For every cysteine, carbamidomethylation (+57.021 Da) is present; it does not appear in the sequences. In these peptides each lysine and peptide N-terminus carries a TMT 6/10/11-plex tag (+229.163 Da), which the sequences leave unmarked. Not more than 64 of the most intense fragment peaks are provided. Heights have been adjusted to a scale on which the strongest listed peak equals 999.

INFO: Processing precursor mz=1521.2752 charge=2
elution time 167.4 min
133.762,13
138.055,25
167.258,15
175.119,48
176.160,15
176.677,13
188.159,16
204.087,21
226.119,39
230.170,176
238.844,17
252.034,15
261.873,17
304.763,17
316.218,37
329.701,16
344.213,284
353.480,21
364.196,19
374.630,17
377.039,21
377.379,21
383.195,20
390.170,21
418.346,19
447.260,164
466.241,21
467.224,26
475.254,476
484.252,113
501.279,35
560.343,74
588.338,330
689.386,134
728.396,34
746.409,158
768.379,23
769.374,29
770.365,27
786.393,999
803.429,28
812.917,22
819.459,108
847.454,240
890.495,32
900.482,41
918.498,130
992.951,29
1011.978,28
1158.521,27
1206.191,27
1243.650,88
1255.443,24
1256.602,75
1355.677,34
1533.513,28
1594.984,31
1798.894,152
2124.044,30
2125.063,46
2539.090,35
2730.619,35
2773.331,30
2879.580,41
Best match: NMITGTAPLDGCILVVAANDGPMPQTR
Probability: 0.99
Formula: C126[13C]4H218N35[15N]O41S3; Calculated mass: 3040.5347 Da; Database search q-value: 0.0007; Organism: Homo sapiens; Measured neutral mass: 3040.536 Da; Order not shown by the fragments: P8-D10, G11-L14, V16-D20, G21-M23, P24-T26
Fragment annotation: 175.119 = y1, 226.119 = internal PQ, 230.170 = tag ion, 316.218 = a1, 344.213 = b1, 383.195 = internal PLDG, 447.260 = a2, 475.254 = b2, 484.252 = y4-NH3, 501.279 = y4, 560.343 = a3, 588.338 = b3, 689.386 = b4, 728.396 = b5-H2O, 746.409 = b5, 768.379 = y7-H2O, 786.393 = y7, 819.459 = a6, 847.454 = b6, 890.495 = a7, 900.482 = b7-H2O, 918.498 = b7, 1243.650 = b10, 1256.602 = y12, 1355.677 = y13, 1798.894 = y17, 2124.044 = y20, 2125.063 = y20 M+1

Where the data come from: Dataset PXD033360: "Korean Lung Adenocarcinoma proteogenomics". Sample source (organism): Homo sapiens. Conditions of this sample: material: lung tissue; clinical group: never-smoker lung adenocarcinoma without EGFR or ALK alteration; extract: tryptic peptides, high-pH reversed-phase fraction, global proteome; fraction: 3. The proteins were cleaved with trypsin. The spectra come from Q Exactive, and fragmentation was by HCD.